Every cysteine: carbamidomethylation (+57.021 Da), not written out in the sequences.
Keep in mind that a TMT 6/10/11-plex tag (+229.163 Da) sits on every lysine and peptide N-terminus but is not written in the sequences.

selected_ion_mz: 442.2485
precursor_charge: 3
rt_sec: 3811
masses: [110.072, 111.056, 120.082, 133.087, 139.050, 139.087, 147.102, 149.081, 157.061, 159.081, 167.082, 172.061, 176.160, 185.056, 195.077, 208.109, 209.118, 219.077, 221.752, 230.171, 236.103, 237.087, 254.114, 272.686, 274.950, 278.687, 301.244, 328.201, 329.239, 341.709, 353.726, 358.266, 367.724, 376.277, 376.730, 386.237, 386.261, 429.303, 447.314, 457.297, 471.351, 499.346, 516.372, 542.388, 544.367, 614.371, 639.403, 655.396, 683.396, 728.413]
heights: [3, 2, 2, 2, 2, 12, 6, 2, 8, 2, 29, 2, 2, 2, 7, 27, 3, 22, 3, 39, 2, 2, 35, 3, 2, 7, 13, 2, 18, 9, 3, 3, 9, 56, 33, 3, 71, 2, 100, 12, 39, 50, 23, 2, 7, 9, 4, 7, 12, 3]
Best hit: VGLDS(+79.97)PAK
Reliability: high, 99%
Alternatives: -
Elemental formula: C50[13C]8H100N11[15N]2O19P | Monoisotopic mass: 1323.7205 Da | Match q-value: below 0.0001 | Protein: Palmitoyltransferase ZDHHC23 (Zdhhc23, Q5Y5T3) | Residues: 238-245 | Taxon: Mus musculus | Observed mass: 1323.724 Da
Peak assignments: 230.171: tag ion, 272.686: y3 2+, 301.244: a1, 329.239: b1, 358.266: a2, 376.277: y1, 386.261: b2, 429.303: y2-H2O, 447.314: y2, 471.351: a3, 499.346: b3, 544.367: y3, 614.371: b4, 683.396: b5-H3PO4, 728.413: y5-H3PO4

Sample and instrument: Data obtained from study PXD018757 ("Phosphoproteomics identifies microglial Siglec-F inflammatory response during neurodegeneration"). Organism(s): Mus musculus. Experimental condition: method: TMT labelled, phosphopeptide enrichment, LC-MS/MS. Enzyme used for proteolysis: trypsin. These are HCD spectra.